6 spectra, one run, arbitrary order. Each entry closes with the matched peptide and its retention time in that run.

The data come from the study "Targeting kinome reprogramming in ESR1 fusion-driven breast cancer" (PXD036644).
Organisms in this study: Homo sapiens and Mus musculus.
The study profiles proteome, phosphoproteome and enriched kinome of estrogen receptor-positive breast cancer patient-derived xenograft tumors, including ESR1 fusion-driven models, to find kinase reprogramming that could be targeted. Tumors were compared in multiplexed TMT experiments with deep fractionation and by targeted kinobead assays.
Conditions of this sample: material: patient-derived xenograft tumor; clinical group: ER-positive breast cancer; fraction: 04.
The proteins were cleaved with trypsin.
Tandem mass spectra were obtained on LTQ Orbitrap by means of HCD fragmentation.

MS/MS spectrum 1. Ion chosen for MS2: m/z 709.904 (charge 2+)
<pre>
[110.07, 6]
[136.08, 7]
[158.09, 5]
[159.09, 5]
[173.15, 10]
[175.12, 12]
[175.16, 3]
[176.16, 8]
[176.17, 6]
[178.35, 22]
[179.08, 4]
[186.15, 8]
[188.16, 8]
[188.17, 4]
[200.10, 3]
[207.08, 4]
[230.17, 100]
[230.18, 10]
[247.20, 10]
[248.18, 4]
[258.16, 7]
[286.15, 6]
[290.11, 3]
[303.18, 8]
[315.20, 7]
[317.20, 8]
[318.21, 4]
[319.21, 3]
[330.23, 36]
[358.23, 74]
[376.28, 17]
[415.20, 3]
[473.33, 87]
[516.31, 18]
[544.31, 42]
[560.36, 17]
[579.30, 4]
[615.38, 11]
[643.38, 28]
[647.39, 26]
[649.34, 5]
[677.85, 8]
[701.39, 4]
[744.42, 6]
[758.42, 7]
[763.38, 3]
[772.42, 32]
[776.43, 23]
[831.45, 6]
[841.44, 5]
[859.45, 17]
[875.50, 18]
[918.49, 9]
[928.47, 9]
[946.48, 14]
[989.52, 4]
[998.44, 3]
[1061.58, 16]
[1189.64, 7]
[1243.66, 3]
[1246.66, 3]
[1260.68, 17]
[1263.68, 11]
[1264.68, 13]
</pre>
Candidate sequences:
1. (tmt)-QWVESSPK(tmt) - 0.99
Fragment ions:
<pre>
[110.07, 6] ?
[136.08, 7] ?
[158.09, 5] ?
[159.09, 5] Imm-W
[173.15, 10] ?
[175.12, 12] ?
[175.16, 3] ?
[176.16, 8] ?
[176.17, 6] ?
[178.35, 22] ?
[179.08, 4] ?
[186.15, 8] ?
[188.16, 8] ?
[188.17, 4] ?
[200.10, 3] ?
[207.08, 4] ?
[230.17, 100] whole tag
[230.18, 10] ?
[247.20, 10] ?
[248.18, 4] ?
[258.16, 7] internal-WV-CO
[286.15, 6] internal-WV
[290.11, 3] ?
[303.18, 8] ?
[315.20, 7] ?
[317.20, 8] ?
[318.21, 4] ?
[319.21, 3] ?
[330.23, 36] a1
[358.23, 74] b1
[376.28, 17] y1
[415.20, 3] internal-WVE
[473.33, 87] y2
[516.31, 18] a2
[544.31, 42] b2
[560.36, 17] y3
[579.30, 4] ?
[615.38, 11] a3
[643.38, 28] b3
[647.39, 26] y4
[649.34, 5] ?
[677.85, 8] ?
[701.39, 4] precursor-NH3++
[744.42, 6] a4
[758.42, 7] y5-H2O
[763.38, 3] ?
[772.42, 32] b4
[776.43, 23] y5
[831.45, 6] a5
[841.44, 5] b5-H2O
[859.45, 17] b5
[875.50, 18] y6
[918.49, 9] a6
[928.47, 9] b6-H2O
[946.48, 14] b6
[989.52, 4] ?
[998.44, 3] ?
[1061.58, 16] y7
[1189.64, 7] ?
[1243.66, 3] ?
[1246.66, 3] ?
[1260.68, 17] ?
[1263.68, 11] ?
[1264.68, 13] ?
</pre>
Elution time: 45.0 minutes

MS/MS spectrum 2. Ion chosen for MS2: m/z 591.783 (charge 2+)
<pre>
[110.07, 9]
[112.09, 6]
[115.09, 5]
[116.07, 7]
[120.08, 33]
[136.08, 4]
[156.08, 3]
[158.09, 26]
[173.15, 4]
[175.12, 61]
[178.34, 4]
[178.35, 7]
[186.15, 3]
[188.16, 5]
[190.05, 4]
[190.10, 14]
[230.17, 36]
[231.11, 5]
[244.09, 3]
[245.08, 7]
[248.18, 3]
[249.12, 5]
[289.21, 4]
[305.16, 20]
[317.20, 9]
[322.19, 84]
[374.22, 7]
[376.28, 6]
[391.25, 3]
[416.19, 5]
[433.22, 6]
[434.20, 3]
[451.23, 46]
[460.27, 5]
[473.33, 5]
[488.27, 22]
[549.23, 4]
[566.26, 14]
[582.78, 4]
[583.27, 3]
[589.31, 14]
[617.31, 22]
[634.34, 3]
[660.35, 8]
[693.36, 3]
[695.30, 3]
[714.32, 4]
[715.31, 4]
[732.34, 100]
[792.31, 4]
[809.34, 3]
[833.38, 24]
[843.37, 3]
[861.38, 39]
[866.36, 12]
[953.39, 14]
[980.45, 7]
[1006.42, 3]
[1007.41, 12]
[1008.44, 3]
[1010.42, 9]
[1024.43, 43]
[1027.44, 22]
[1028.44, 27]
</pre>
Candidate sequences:
1. (tmt)-SGNEDEFR - 0.99
Fragment ions:
<pre>
[110.07, 9] ?
[112.09, 6] Imm-R-NH3
[115.09, 5] ?
[116.07, 7] ?
[120.08, 33] Imm-F
[136.08, 4] ?
[156.08, 3] ?
[158.09, 26] y1-NH3
[173.15, 4] ?
[175.12, 61] y1
[178.34, 4] ?
[178.35, 7] ?
[186.15, 3] ?
[188.16, 5] ?
[190.05, 4] ?
[190.10, 14] ?
[230.17, 36] whole tag
[231.11, 5] ?
[244.09, 3] internal-NE
[245.08, 7] internal-ED
[248.18, 3] ?
[249.12, 5] ?
[289.21, 4] a1
[305.16, 20] y2-NH3
[317.20, 9] b1
[322.19, 84] y2
[374.22, 7] b2
[376.28, 6] ?
[391.25, 3] ?
[416.19, 5] ?
[433.22, 6] y3-H2O
[434.20, 3] y3-NH3
[451.23, 46] y3
[460.27, 5] a3
[473.33, 5] ?
[488.27, 22] b3
[549.23, 4] y4-NH3
[566.26, 14] y4
[582.78, 4] precursor-H2O++
[583.27, 3] precursor-NH3++
[589.31, 14] a4
[617.31, 22] b4
[634.34, 3] ?
[660.35, 8] ?
[693.36, 3] ?
[695.30, 3] y5
[714.32, 4] b5-H2O
[715.31, 4] b5-NH3
[732.34, 100] b5
[792.31, 4] y6-NH3
[809.34, 3] y6
[833.38, 24] a6
[843.37, 3] b6-H2O
[861.38, 39] b6
[866.36, 12] y7
[953.39, 14] ?
[980.45, 7] a7
[1006.42, 3] ?
[1007.41, 12] ?
[1008.44, 3] b7
[1010.42, 9] ?
[1024.43, 43] ?
[1027.44, 22] ?
[1028.44, 27] ?
</pre>
Elution time: 28.1 minutes

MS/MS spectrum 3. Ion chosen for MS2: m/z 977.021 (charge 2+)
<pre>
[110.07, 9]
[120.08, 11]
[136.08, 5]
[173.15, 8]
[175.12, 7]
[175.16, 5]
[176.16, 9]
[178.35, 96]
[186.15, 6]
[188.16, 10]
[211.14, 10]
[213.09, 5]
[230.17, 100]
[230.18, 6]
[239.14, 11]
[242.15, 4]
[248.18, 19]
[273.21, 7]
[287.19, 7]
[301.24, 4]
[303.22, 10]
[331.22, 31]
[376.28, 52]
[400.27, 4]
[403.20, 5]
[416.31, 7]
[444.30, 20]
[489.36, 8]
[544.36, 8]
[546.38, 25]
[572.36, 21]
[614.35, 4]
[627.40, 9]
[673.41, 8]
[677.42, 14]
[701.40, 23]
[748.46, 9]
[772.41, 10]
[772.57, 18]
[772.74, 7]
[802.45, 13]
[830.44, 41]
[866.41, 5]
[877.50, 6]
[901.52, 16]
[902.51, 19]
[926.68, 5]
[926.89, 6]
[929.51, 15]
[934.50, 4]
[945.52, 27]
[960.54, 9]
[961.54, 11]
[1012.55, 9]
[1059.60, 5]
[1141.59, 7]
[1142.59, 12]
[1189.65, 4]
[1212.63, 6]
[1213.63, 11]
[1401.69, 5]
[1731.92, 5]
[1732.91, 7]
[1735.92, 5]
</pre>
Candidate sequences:
1. (tmt)-TLQEEVM(ox)EAMGIK(tmt) - 0.99
Fragment ions:
<pre>
[110.07, 9] ?
[120.08, 11] ?
[136.08, 5] ?
[173.15, 8] ?
[175.12, 7] ?
[175.16, 5] ?
[176.16, 9] ?
[178.35, 96] ?
[186.15, 6] ?
[188.16, 10] ?
[211.14, 10] ?
[213.09, 5] ?
[230.17, 100] whole tag
[230.18, 6] ?
[239.14, 11] ?
[242.15, 4] ?
[248.18, 19] ?
[273.21, 7] ?
[287.19, 7] ?
[301.24, 4] ?
[303.22, 10] a1
[331.22, 31] b1
[376.28, 52] y1
[400.27, 4] ?
[403.20, 5] ?
[416.31, 7] a2
[444.30, 20] b2
[489.36, 8] y2
[544.36, 8] a3
[546.38, 25] y3
[572.36, 21] b3
[614.35, 4] ?
[627.40, 9] ?
[673.41, 8] a4
[677.42, 14] y4
[701.40, 23] b4
[748.46, 9] y5
[772.41, 10] ?
[772.57, 18] ?
[772.74, 7] ?
[802.45, 13] a5
[830.44, 41] b5
[866.41, 5] ?
[877.50, 6] y6
[901.52, 16] a6
[902.51, 19] ?
[926.68, 5] ?
[926.89, 6] ?
[929.51, 15] b6
[934.50, 4] ?
[945.52, 27] ?
[960.54, 9] y7-CH4SO
[961.54, 11] y7-CH4SO isotope
[1012.55, 9] b7-CH4SO
[1059.60, 5] y8-CH4SO
[1141.59, 7] b8-CH4SO
[1142.59, 12] ?
[1189.65, 4] ?
[1212.63, 6] b9-CH4SO
[1213.63, 11] ?
[1401.69, 5] ?
[1731.92, 5] ?
[1732.91, 7] ?
[1735.92, 5] ?
</pre>
Elution time: 89.0 minutes

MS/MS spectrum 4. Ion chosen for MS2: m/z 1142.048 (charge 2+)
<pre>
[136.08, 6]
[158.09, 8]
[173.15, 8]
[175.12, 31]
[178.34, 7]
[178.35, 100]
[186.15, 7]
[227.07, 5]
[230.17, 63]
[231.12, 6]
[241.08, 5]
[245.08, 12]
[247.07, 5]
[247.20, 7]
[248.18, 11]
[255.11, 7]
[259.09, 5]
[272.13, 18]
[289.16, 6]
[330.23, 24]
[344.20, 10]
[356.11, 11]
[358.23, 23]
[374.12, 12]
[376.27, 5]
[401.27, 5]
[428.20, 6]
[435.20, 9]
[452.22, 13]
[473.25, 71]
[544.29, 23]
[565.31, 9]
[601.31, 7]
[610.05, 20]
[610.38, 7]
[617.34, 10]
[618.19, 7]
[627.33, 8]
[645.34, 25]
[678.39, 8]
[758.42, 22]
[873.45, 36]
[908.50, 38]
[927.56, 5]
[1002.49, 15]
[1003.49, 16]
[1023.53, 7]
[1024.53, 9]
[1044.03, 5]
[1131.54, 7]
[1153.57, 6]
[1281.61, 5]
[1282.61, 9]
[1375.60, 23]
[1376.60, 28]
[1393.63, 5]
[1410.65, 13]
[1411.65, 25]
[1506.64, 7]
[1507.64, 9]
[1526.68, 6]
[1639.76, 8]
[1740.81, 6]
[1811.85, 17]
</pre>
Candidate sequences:
1. (tmt)-QDATLDEEEDMVIIYNR - 0.99
Fragment ions:
<pre>
[136.08, 6] Imm-Y
[158.09, 8] y1-NH3
[173.15, 8] ?
[175.12, 31] y1
[178.34, 7] ?
[178.35, 100] ?
[186.15, 7] ?
[227.07, 5] internal-DE-H2O
[230.17, 63] whole tag
[231.12, 6] internal-MV
[241.08, 5] internal-EE-H2O
[245.08, 12] internal-DE
[247.07, 5] internal-DM
[247.20, 7] ?
[248.18, 11] ?
[255.11, 7] ?
[259.09, 5] internal-EE
[272.13, 18] y2-NH3
[289.16, 6] y2
[330.23, 24] a1
[344.20, 10] internal-MVI
[356.11, 11] internal-DEE-H2O
[358.23, 23] b1
[374.12, 12] internal-DEE
[376.27, 5] ?
[401.27, 5] ?
[428.20, 6] ?
[435.20, 9] y3-NH3
[452.22, 13] y3
[473.25, 71] b2
[544.29, 23] b3
[565.31, 9] y4
[601.31, 7] ?
[610.05, 20] ?
[610.38, 7] ?
[617.34, 10] a4
[618.19, 7] ?
[627.33, 8] b4-H2O
[645.34, 25] b4
[678.39, 8] y5
[758.42, 22] b5
[873.45, 36] b6
[908.50, 38] y7
[927.56, 5] ?
[1002.49, 15] b7
[1003.49, 16] b7 isotope
[1023.53, 7] y8
[1024.53, 9] ?
[1044.03, 5] ?
[1131.54, 7] b8
[1153.57, 6] ?
[1281.61, 5] y10
[1282.61, 9] ?
[1375.60, 23] b10
[1376.60, 28] b10 isotope
[1393.63, 5] y11-NH3
[1410.65, 13] y11
[1411.65, 25] ?
[1506.64, 7] b11
[1507.64, 9] b11 isotope
[1526.68, 6] ?
[1639.76, 8] ?
[1740.81, 6] ?
[1811.85, 17] ?
</pre>
Elution time: 73.9 minutes

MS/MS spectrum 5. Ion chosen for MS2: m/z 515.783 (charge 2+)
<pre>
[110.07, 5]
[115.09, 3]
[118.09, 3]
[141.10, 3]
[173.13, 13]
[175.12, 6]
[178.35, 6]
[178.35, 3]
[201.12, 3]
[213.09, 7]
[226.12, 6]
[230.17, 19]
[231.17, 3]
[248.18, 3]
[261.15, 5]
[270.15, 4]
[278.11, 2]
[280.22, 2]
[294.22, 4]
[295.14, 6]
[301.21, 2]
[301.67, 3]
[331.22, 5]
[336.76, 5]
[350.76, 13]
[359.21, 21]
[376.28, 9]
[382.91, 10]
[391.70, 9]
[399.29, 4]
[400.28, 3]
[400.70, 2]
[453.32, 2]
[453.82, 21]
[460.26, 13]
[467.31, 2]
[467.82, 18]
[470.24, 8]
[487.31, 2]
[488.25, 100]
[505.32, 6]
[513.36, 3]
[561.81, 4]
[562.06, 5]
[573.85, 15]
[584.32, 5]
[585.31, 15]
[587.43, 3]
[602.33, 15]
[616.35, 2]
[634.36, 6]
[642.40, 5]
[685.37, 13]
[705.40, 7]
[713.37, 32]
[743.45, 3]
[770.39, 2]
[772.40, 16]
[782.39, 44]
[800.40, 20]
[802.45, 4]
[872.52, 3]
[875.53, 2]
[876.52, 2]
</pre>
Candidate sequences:
1. (tmt)-EEPQSIV - 0.95
Fragment ions:
<pre>
[110.07, 5] ?
[115.09, 3] ?
[118.09, 3] y1
[141.10, 3] ?
[173.13, 13] internal-SI-CO
[175.12, 6] ?
[178.35, 6] ?
[178.35, 3] ?
[201.12, 3] internal-SI
[213.09, 7] ?
[226.12, 6] internal-PQ
[230.17, 19] whole tag
[231.17, 3] y2
[248.18, 3] ?
[261.15, 5] ?
[270.15, 4] ?
[278.11, 2] ?
[280.22, 2] ?
[294.22, 4] ?
[295.14, 6] ?
[301.21, 2] ?
[301.67, 3] ?
[331.22, 5] a1
[336.76, 5] ?
[350.76, 13] ?
[359.21, 21] b1
[376.28, 9] ?
[382.91, 10] ?
[391.70, 9] ?
[399.29, 4] ?
[400.28, 3] ?
[400.70, 2] ?
[453.32, 2] ?
[453.82, 21] ?
[460.26, 13] a2
[467.31, 2] ?
[467.82, 18] ?
[470.24, 8] b2-H2O
[487.31, 2] ?
[488.25, 100] b2
[505.32, 6] ?
[513.36, 3] ?
[561.81, 4] ?
[562.06, 5] ?
[573.85, 15] ?
[584.32, 5] ?
[585.31, 15] b3
[587.43, 3] ?
[602.33, 15] ?
[616.35, 2] ?
[634.36, 6] ?
[642.40, 5] ?
[685.37, 13] a4
[705.40, 7] ?
[713.37, 32] b4
[743.45, 3] ?
[770.39, 2] ?
[772.40, 16] a5
[782.39, 44] b5-H2O
[800.40, 20] b5
[802.45, 4] ?
[872.52, 3] ?
[875.53, 2] ?
[876.52, 2] ?
</pre>
Elution time: 47.4 minutes

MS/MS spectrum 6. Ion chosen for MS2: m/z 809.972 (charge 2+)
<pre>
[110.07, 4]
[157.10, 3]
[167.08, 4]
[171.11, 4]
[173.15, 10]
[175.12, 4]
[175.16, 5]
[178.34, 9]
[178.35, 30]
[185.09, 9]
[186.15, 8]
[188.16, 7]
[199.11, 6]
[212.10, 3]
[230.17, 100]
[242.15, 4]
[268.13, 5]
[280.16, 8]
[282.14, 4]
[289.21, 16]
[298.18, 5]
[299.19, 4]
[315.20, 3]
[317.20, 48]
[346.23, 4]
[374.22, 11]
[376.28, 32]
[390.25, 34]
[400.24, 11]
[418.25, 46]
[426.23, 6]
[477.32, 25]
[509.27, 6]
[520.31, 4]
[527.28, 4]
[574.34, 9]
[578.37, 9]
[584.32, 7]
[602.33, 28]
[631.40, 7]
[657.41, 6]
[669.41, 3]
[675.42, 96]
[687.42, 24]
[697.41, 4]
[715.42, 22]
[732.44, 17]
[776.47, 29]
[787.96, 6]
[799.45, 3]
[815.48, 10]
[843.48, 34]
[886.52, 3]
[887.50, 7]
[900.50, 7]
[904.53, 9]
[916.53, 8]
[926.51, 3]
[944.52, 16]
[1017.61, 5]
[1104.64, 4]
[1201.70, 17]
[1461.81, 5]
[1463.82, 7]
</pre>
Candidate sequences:
1. (tmt)-STPSLQTPTTK(tmt) - 0.99
Fragment ions:
<pre>
[110.07, 4] ?
[157.10, 3] internal-PS-CO
[167.08, 4] internal-PS-H2O
[171.11, 4] internal-TP-CO
[173.15, 10] ?
[175.12, 4] ?
[175.16, 5] ?
[178.34, 9] ?
[178.35, 30] ?
[185.09, 9] internal-PS
[186.15, 8] ?
[188.16, 7] ?
[199.11, 6] internal-TP
[212.10, 3] ?
[230.17, 100] whole tag
[242.15, 4] internal-LQ
[268.13, 5] ?
[280.16, 8] internal-PSL-H2O
[282.14, 4] ?
[289.21, 16] a1
[298.18, 5] internal-PSL
[299.19, 4] ?
[315.20, 3] ?
[317.20, 48] b1
[346.23, 4] ?
[374.22, 11] ?
[376.28, 32] y1
[390.25, 34] a2
[400.24, 11] b2-H2O
[418.25, 46] b2
[426.23, 6] internal-PSLQ
[477.32, 25] y2
[509.27, 6] ?
[520.31, 4] ?
[527.28, 4] internal-PSLQT
[574.34, 9] a4
[578.37, 9] y3
[584.32, 7] b4-H2O
[602.33, 28] b4
[631.40, 7] ?
[657.41, 6] y4-H2O
[669.41, 3] ?
[675.42, 96] y4
[687.42, 24] a5
[697.41, 4] b5-H2O
[715.42, 22] b5
[732.44, 17] ?
[776.47, 29] y5
[787.96, 6] ?
[799.45, 3] ?
[815.48, 10] a6
[843.48, 34] b6
[886.52, 3] y6-H2O
[887.50, 7] y6-NH3
[900.50, 7] ?
[904.53, 9] y6
[916.53, 8] a7
[926.51, 3] b7-H2O
[944.52, 16] b7
[1017.61, 5] y7
[1104.64, 4] y8
[1201.70, 17] y9
[1461.81, 5] ?
[1463.82, 7] ?
</pre>
Elution time: 43.8 minutes